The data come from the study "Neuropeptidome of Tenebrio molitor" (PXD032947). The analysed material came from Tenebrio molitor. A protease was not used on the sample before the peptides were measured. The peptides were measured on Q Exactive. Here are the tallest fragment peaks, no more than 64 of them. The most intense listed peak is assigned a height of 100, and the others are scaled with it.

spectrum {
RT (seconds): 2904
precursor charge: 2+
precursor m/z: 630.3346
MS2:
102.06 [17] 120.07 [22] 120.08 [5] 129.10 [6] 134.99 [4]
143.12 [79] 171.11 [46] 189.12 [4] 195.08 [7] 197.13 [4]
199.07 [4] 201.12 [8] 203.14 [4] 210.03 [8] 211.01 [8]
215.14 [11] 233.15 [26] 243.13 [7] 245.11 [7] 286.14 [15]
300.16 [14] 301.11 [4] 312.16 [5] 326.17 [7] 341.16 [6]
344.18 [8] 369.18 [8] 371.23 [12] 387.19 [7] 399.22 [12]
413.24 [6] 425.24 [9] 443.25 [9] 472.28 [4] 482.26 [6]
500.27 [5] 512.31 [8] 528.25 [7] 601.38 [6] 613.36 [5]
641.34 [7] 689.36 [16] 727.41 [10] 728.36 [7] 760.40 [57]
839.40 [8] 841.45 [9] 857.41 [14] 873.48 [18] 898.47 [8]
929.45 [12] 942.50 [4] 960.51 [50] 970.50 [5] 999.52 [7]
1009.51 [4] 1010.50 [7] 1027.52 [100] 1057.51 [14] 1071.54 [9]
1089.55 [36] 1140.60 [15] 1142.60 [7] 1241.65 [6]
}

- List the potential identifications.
  GIESLARNGELT - 99%

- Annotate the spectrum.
  y1+ at 120.07, y2+ at 233.15, y6+ at 689.36, y7+ at 760.40, y8+ at 873.48, y9+ at 960.51, y10+ at 1089.55, b2+ at 171.11, b3+ at 300.16, b4+ at 387.19, b5+ at 500.27, b7+ at 727.41, b8+ at 841.45, b9+ at 898.47, b10+ at 1027.52, b11+ at 1140.60, y1-H2O+ at 102.06, y2-H2O+ at 215.14, y3-H2O+ at 344.18, y9-H2O+ at 942.50, y10-H2O+ at 1071.54, b4-H2O+ at 369.18, b5-H2O+ at 482.26, b10-H2O+ at 1009.51, b10-NH3+ at 1010.50, a2+ at 143.12, a5+ at 472.28, a10+ at 999.52, SL internal at 201.12, IE internal at 243.13, NGE internal at 301.11, IESL internal at 443.25

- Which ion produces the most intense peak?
  The signal at m/z 1027.52 is annotated b10+: the first 10 residues (GIESLARNGE), charge 1+.